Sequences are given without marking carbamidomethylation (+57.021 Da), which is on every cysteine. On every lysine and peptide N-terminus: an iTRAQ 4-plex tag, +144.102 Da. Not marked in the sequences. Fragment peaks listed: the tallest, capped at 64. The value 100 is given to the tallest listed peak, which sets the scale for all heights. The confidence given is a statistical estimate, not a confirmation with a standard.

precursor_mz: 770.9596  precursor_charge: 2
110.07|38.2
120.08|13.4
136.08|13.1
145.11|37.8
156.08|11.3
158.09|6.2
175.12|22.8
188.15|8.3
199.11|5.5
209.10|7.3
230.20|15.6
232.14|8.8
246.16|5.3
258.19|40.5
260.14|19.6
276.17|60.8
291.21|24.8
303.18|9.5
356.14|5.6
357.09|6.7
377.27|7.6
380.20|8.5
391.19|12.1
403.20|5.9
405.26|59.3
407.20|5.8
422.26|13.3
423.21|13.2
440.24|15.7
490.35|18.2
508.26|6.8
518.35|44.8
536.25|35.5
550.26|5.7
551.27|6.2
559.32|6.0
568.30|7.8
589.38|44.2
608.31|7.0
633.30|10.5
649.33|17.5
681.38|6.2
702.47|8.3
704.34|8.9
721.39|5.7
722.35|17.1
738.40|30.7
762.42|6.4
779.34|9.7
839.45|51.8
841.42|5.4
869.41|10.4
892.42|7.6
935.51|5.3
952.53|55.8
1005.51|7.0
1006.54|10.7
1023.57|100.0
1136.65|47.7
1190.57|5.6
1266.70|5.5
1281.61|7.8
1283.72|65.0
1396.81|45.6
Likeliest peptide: LFIALTGLQHAGR (0.99)
Modifications: only the fixed ones | Chemical formula: C68[13C]3H117N20[15N]O17 | Theoretical neutral mass: 1539.9007 Da | Share of listed intensity explained: 65% | Backbone bonds with an ion: 12 of 12 | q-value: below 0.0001 | Species: Mus musculus | Neutral mass: 1539.905 Da | Residues the ladder does not order: none
Explained peaks: immonium H (110.07) | immonium F (120.08) | cleaved tag (145.11) | y1-NH3 (158.09) | y1 (175.12) | int(HA) (209.10) | a1 (230.20) | y2 (232.14) | b1 (258.19) | y3 (303.18) | a2 (377.27) | b2 (405.26) | y4-NH3 (423.21) | y4 (440.24) | a3 (490.35) | b3 (518.35) | y5-NH3 (551.27) | y5 (568.30) | b4 (589.38) | y6 (681.38) | b5 (702.47) | y7 (738.40) | y8 (839.45) | y9-NH3 (935.51) | y9 (952.53) | y10-NH3 (1006.54) | y10 (1023.57) | y11 (1136.65) | y12-NH3 (1266.70) | y12 (1283.72)

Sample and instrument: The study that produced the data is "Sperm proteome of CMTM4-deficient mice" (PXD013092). Sample source (organism): Mus musculus. Experimental condition: material: sperm; itraq mix: Cmtm4 knockout and wild type. The peptides come from proteins digested with trypsin. The instrument in this experiment was Q Exactive.